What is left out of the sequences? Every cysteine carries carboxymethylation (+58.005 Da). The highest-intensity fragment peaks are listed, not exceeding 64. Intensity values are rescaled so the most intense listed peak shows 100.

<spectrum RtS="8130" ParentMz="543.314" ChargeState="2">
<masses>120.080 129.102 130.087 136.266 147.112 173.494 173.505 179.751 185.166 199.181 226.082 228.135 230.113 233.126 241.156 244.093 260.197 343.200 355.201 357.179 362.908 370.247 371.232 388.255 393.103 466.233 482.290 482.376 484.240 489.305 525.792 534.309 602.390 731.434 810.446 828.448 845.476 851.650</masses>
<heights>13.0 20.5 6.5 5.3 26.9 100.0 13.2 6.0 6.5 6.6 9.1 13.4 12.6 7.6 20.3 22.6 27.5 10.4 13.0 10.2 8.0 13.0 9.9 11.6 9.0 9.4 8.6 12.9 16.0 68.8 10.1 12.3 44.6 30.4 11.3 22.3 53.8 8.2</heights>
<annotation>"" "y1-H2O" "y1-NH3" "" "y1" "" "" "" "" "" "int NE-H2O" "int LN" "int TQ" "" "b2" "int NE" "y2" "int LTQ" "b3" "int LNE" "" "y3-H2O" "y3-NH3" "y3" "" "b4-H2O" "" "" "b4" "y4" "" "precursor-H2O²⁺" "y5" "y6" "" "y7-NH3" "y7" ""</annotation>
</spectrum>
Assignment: [Formyl]-VLNELTQLK
Match confidence: 90%
Could also be: none in contention
Chemical formula: C48H84N12O16; Monoisotopic mass: 1084.6128 Da; Matched intensity: 68%; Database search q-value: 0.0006; From protein: Ankycorbin (RAI14, Q9P0K7); Residues: 709-717; Taxon: Homo sapiens

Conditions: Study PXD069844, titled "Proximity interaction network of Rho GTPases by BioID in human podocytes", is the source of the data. The sample material stems from Homo sapiens. Sample details: material: immortalized podocytes, streptavidin pulldown. Proteolysis was carried out with trypsin. The experiment used Orbitrap Fusion as its mass spectrometer.